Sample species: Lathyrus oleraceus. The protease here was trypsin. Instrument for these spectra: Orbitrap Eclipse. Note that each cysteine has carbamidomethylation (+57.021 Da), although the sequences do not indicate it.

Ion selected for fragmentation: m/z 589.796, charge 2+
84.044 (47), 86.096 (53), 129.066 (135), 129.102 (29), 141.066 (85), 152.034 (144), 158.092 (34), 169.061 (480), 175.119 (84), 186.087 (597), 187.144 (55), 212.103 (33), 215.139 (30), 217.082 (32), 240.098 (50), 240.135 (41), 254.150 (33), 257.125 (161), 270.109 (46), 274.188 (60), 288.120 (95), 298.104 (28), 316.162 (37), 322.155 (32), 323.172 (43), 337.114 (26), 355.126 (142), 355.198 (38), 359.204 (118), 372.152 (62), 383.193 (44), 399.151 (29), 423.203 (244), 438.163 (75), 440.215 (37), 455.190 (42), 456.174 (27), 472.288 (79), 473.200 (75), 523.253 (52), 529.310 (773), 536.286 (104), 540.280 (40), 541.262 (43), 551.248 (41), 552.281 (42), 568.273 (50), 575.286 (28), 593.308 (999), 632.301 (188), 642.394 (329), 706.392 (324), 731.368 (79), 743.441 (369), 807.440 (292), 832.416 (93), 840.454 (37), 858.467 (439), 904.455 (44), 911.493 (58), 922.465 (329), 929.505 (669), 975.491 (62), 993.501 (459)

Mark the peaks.
y1	175.119
y2	322.155
y3	423.203
y4	536.286
y5	593.308
y6	706.392
y7	807.440
y8	922.465
y9	993.501
b2	186.087
b3	257.125
b4	372.152
b5	473.200
y3-CH4SO	359.204
y4-CH4SO	472.288
y5-CH4SO	529.310
y6-CH4SO	642.394
y7-CH4SO	743.441
y8-CH4SO	858.467
y8-H2O	904.455
y9-CH4SO	929.505
y9-H2O	975.491
y10-H2O++	552.281
b2-NH3	169.061
b3-NH3	240.098
b4-NH3	355.126
b5-H2O	455.190
b5-NH3	456.174
b6-H2O	568.273
a2	158.092
int. TI-CO	187.144
int. TI	215.139
int. DT	217.082
int. ADT-H2O	270.109
int. ADT	288.120
imm. Q-NH3	84.044
imm. L/I	86.096

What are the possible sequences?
{"GQADTIGITM[Oxidation]R": "almost certain"}

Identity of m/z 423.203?
The ion y3 gives the peak at m/z 423.203; it corresponds to the last 3 residues (TMR), charge 1+.

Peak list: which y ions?
y1, y2, y3, y4, y5, y6, y7, y8 and y9.

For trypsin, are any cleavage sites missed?
It has none.

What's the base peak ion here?
The annotation at m/z 593.308 is y5, which stands for the last 5 residues (GITMR), charge 1+.